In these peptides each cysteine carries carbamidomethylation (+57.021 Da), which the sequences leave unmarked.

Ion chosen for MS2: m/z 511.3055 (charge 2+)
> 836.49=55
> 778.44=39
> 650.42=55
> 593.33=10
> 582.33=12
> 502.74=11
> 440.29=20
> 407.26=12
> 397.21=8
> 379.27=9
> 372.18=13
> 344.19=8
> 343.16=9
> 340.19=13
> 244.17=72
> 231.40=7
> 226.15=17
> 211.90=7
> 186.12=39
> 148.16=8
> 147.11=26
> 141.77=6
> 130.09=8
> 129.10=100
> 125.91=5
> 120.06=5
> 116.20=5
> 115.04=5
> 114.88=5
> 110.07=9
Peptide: GKGEPLPVPK - 0.99
Formula: C47H80N12O13 | Error: -0.3 ppm | Bond coverage: 6 of 9 | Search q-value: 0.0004
Annotated peaks:
> 836.49=55 "y(8)+"
> 778.44=39 "b(8)+"
> 650.42=55 "y(6)+"
> 593.33=10 "unknown"
> 582.33=12 "b(6)+"
> 502.74=11 "unknown"
> 440.29=20 "y(4)+"
> 407.26=12 "internal PLPV"
> 397.21=8 "unknown"
> 379.27=9 "unknown"
> 372.18=13 "b(4)+"
> 344.19=8 "a(4)+"
> 343.16=9 "unknown"
> 340.19=13 "b(7)++"
> 244.17=72 "y(2)+"
> 231.40=7 "unknown"
> 226.15=17 "y(2)-H2O+"
> 211.90=7 "unknown"
> 186.12=39 "b(2)+"
> 148.16=8 "unknown"
> 147.11=26 "y(1)+"
> 141.77=6 "unknown"
> 130.09=8 "y(1)-NH3+"
> 129.10=100 "y(1)-H2O+"
> 125.91=5 "unknown"
> 120.06=5 "unknown"
> 116.20=5 "unknown"
> 115.04=5 "unknown"
> 114.88=5 "unknown"
> 110.07=9 "unknown"

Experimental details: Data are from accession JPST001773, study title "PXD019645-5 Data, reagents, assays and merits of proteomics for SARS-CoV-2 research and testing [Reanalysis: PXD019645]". The digest was prepared with trypsin. The instrument in this experiment was Orbitrap Fusion Lumos.